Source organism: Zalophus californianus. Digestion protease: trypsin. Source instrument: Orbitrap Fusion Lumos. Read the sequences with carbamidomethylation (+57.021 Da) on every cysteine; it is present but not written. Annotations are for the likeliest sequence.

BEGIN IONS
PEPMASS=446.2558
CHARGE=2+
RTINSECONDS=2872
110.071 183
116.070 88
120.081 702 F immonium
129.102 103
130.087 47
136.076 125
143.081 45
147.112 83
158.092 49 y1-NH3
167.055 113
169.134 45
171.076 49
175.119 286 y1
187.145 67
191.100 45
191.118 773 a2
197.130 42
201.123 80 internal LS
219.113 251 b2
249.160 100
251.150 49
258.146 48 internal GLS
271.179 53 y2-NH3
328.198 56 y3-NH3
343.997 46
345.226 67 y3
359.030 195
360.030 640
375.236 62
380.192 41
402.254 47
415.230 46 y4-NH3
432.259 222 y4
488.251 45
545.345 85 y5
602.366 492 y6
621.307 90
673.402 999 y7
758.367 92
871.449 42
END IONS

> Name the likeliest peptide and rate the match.
1. AFAGLSGLR 0.99